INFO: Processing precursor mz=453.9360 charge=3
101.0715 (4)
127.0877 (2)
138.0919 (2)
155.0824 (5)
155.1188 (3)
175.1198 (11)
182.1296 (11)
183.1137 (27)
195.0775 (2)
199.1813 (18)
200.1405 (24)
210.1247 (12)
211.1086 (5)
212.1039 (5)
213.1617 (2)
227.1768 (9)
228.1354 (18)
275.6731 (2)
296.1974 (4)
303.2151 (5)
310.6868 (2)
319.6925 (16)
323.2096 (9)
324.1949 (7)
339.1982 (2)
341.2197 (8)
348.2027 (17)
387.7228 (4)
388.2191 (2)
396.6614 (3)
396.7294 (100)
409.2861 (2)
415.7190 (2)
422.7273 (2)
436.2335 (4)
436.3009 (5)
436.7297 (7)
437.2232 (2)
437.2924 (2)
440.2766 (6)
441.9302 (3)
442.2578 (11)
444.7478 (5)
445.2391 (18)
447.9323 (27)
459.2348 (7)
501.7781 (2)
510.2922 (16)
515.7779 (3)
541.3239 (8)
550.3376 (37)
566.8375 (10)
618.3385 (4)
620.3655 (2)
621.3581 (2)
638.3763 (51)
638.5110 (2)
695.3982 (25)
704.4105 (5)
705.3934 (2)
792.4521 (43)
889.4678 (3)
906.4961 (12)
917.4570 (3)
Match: QVIINPGPTHKR (confidence 0.99)
Precursor mass error: +5.8 ppm; Intensity explained: 84%; Protein: Large ribosomal subunit protein uL22 (rplV, A0A4P6HSR6); Residues: 73-84; Neutral mass: 1358.786 Da
Ion assignments: 175.1198 -> y1+, 303.2151 -> y2+, 440.2766 -> y3+, 541.3239 -> y4+, 638.3763 -> y5+, 319.6925 -> y5++, 695.3982 -> y6+, 348.2027 -> y6++, 792.4521 -> y7+, 396.7294 -> y7++, 906.4961 -> y8+, 510.2922 -> y9++, 566.8375 -> y10++, 228.1354 -> b2+, 341.2197 -> b3+, 620.3655 -> y5-H2O+, 310.6868 -> y5-H2O++, 339.1982 -> y6-H2O++, 387.7228 -> y7-H2O++, 388.2191 -> y7-NH3++, 889.4678 -> y8-NH3+, 444.7478 -> y8-H2O++, 445.2391 -> y8-NH3++, 501.7781 -> y9-NH3++, 210.1247 -> b2-H2O+, 211.1086 -> b2-NH3+, 323.2096 -> b3-H2O+, 324.1949 -> b3-NH3+, 550.3376 -> b5-H2O+, 704.4105 -> b7-H2O+, 705.3934 -> b7-NH3+, 101.0715 -> a1+, 200.1405 -> a2+, 447.9323 -> prec-H2O+++, 127.0877 -> internal PG-CO, 155.0824 -> internal PG, 199.1813 -> internal II-CO, 212.1039 -> internal NP, 213.1617 -> internal VI, 227.1768 -> internal II, 618.3385 -> internal PGPTHK

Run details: Mid-exponential cells pelleted, sonicated, reduced (DTT), urea-denatured, acrylamide-alkylated, protein aggregation capture on magnetic beads, on-bead trypsin digestion, C8 cleanup; label-free nLC-MS/MS on Orbitrap Exploris 480. Conditions of this sample: material: cells; genotype: wild type; treatment: electron donor: ethanol; dose: 20 mM; medium: sulfate basal medium with cobalt and vitamin B12; time: mid-exponential phase. The sample was digested using trypsin. Fragmentation: HCD; instrument: Orbitrap Exploris 480.